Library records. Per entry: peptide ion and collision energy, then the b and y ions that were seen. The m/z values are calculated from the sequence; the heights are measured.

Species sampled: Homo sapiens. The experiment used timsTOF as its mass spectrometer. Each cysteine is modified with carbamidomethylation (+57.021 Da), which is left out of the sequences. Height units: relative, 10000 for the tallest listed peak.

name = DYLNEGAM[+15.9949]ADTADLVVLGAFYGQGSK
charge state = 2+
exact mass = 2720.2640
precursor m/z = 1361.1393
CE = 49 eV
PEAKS
476.246:6479 <y5>
639.310:7842 <y6>
910.361:2000 <b8>
914.437:3840 <y9>
1027.521:3999 <y10>
1197.473:3521 <b11>
1225.658:10000 <y12>
1268.510:4241 <b12>
1694.758:4241 <b16>
//

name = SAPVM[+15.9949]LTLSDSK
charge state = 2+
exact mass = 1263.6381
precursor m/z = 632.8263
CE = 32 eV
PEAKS
436.204:5469 <y4>
549.288:10000 <y5>
650.336:6875 <y6>
763.420:1562 <y7>
910.455:3984 <y8>
1009.523:2266 <y9>
1106.576:4531 <y10>
//

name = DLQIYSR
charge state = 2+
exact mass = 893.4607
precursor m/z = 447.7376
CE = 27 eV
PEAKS
262.151:7886 <y2>
357.177:5366 <b3>
425.214:6421 <y3>
538.298:10000 <y4>
633.324:9268 <b5>
666.357:9429 <y5>
//

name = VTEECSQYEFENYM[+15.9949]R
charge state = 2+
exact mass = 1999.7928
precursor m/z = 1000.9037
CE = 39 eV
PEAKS
322.154:6523 <y2>
485.218:5869 <y3>
599.261:8369 <y4>
728.303:4348 <y5>
834.330:8911 <b7>
875.372:5327 <y6>
997.393:5327 <b8>
1004.414:4783 <y7>
1167.478:6523 <y8>
1273.504:6411 <b10>
1295.536:5762 <y9>
1382.568:4890 <y10>
1516.590:10000 <b12>
1542.599:1087 <y11>
//

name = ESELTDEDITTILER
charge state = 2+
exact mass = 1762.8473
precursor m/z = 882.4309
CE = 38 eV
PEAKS
417.246:9897 <y3>
459.209:7837 <b4>
530.330:8970 <y4>
560.256:6802 <b5>
631.377:4021 <y5>
675.283:10000 <b6>
732.425:9482 <y6>
804.326:3813 <b7>
845.509:5361 <y7>
960.536:9072 <y8>
1032.437:5566 <b9>
1089.579:9380 <y9>
1133.484:5259 <b10>
1204.606:5874 <y10>
1305.653:4949 <y11>
1418.737:4536 <y12>
1547.780:5771 <y13>
//

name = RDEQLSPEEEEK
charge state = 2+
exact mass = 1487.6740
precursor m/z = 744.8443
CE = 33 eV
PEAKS
276.155:8296 <y2>
534.241:6250 <y4>
642.321:7388 <b5>
729.353:10000 <b6>
760.336:7954 <y6>
955.448:7500 <b8>
1084.491:2954 <b9>
1088.511:2727 <y9>
1213.533:5908 <b10>
1217.553:9092 <y10>
//

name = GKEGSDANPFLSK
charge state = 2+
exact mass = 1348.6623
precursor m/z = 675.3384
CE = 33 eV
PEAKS
574.247:9092 <b6>
591.350:5112 <y5>
705.393:9092 <y6>
759.327:10000 <b8>
776.430:9204 <y7>
891.457:8862 <y8>
978.489:6021 <y9>
1003.448:5229 <b10>
1035.510:3977 <y10>
1116.532:7500 <b11>
1164.553:7388 <y11>
1203.564:5684 <b12>
//

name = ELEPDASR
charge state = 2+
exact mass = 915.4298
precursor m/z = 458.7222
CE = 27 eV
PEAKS
262.151:1544 <y2>
333.188:2000 <y3>
372.177:1705 <b3>
448.215:1323 <y4>
545.268:10000 <y5>
674.310:2749 <y6>
787.394:1030 <y7>
//

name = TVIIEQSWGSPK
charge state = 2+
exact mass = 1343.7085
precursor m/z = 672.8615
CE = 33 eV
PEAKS
314.207:6489 <b3>
574.298:7559 <y5>
661.330:10000 <y6>
789.389:5039 <y7>
918.432:5649 <y8>
1014.525:5801 <b9>
1031.516:3130 <y9>
1144.600:1985 <y10>
//

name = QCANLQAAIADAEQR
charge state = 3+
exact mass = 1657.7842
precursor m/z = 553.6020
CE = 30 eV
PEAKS
303.178:1250 <y2>
474.177:5137 <b4>
503.257:10000 <y4>
587.261:1436 <b5>
618.284:6294 <y5>
689.321:9399 <y6>
715.319:2268 <b6>
786.356:4536 <b7>
802.405:3657 <y7>
857.393:4629 <b8>
873.442:4075 <y8>
944.480:6621 <y9>
//

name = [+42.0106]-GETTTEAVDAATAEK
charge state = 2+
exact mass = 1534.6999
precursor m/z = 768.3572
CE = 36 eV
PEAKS
276.155:9175 <y2>
330.130:6841 <b3>
431.177:6919 <b4>
448.240:8047 <y4>
519.277:8193 <y5>
532.225:2106 <b5>
590.314:752 <y6>
661.268:6167 <b6>
705.341:10000 <y7>
732.305:6313 <b7>
804.410:4812 <y8>
831.373:5713 <b8>
875.447:6543 <y9>
1004.490:4661 <y10>
1017.437:6841 <b10>
1105.537:1730 <y11>
1206.585:7520 <y12>
1307.633:3308 <y13>
//

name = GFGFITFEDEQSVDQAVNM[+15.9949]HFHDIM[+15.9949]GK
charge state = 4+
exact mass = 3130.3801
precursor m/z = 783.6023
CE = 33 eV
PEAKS
262.119:1298 <b3>
351.170:749 <y3>
358.673:1487 <y6++>
409.187:4790 <b4>
432.208:1593 <y7++>
464.254:1202 <y4>
500.737:1066 <y8++>
522.271:8325 <b5>
579.281:1066 <y5>
623.319:3259 <b6>
631.276:696 <y10++>
680.810:2913 <y11++>
716.329:2332 <y12++>
716.340:1836 <y6>
770.387:106 <b7>
780.358:3154 <y13++>
837.872:10000 <y14++>
863.408:875 <y7>
887.406:612 <y15++>
899.430:1635 <b8>
930.922:4790 <y16++>
994.951:1720 <y17++>
1000.467:591 <y8>
1014.457:918 <b9>
1059.473:1044 <y18++>
1116.986:1603 <y19++>
1143.499:865 <b10>
1181.507:1688 <y20++>
1255.042:897 <y21++>
1261.545:548 <y10>
1271.558:1309 <b11>
1305.565:1761 <y22++>
1358.590:1509 <b12>
1360.614:517 <y11>
1362.107:685 <y23++>
1431.651:243 <y12>
1457.658:137 <b13>
1572.685:253 <b14>
//

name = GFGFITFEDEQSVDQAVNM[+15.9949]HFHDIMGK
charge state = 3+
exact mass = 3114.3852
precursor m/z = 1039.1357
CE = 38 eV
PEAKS
262.119:5000 <b3>
409.187:4685 <b4>
448.259:5527 <y4>
492.740:8843 <y8++>
522.271:10000 <b5>
563.286:4790 <y5>
623.279:4895 <y10++>
623.319:6577 <b6>
700.345:2473 <y6>
770.387:4211 <b7>
772.361:3264 <y13++>
879.409:5630 <y15++>
899.430:5000 <b8>
922.925:3000 <y16++>
986.954:8262 <y17++>
1108.989:3474 <y19++>
1143.499:3999 <b10>
1173.510:7842 <y20++>
1247.044:8896 <y21++>
1297.568:7158 <y22++>
1334.574:3894 <b23++>
1354.110:4211 <y23++>
1427.644:3579 <y24++>
1456.155:5684 <y25++>
1456.636:1947 <b25++>
1457.658:4263 <b13>
1572.685:1526 <b14>
//

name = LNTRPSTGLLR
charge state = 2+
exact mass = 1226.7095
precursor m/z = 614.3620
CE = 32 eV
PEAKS
228.134:7031 <b2>
485.283:9009 <b4>
646.388:5713 <y6>
669.368:4834 <b6>
743.441:10000 <y7>
827.437:4504 <b8>
1053.605:9341 <b10>
//